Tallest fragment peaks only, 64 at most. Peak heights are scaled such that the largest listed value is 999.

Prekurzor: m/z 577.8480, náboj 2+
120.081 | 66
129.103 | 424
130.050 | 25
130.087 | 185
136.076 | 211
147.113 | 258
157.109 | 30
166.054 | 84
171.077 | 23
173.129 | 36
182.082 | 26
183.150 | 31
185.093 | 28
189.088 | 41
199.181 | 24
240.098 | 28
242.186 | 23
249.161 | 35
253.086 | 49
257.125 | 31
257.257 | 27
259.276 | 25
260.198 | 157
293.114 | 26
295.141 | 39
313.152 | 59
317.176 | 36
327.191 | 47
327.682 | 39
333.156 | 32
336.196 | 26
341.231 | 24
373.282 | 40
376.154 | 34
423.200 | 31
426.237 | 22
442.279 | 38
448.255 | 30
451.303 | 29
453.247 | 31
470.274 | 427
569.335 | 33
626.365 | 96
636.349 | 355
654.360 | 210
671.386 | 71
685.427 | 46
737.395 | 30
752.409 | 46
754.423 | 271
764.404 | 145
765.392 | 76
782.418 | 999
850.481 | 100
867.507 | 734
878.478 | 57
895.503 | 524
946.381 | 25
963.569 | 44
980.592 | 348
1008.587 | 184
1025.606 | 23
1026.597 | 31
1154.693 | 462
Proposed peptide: RLAEPSQLLK
Certainty: firm, 99%
Matched intensity: 82%
Backbone bonds with an ion: 6 of 9
Species: Homo sapiens
Precursor neutral mass: 1153.681 Da
Assigned peaks: 147.113 -> y1, 260.198 -> y2, 373.282 -> y3, 685.427 -> y6, 341.231 -> b3, 470.274 -> b4, 654.360 -> b6, 327.682 -> b6++, 782.418 -> b7, 895.503 -> b8, 448.255 -> b8++, 1008.587 -> b9, 129.103 -> y1-H2O, 130.087 -> y1-NH3, 242.186 -> y2-H2O, 453.247 -> b4-NH3, 636.349 -> b6-H2O, 764.404 -> b7-H2O, 765.392 -> b7-NH3, 878.478 -> b8-NH3, 442.279 -> a4, 626.365 -> a6, 754.423 -> a7, 867.507 -> a8, 980.592 -> a9, 569.335 -> precursor-NH3++, 1154.693 -> precursor, 185.093 -> internal-PS, 295.141 -> internal-PSQ-H2O, 313.152 -> internal-PSQ, 426.237 -> internal-PSQL

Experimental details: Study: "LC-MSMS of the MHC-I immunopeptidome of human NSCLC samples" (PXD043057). Origin (species): Homo sapiens. Experimental condition: material: lung tumor tissue; clinical group: non-small cell lung carcinoma; extract: MHC class I immunoprecipitation (W6/32), eluted peptides. These are peptides measured without any protease digest. Instrument: orbitrap.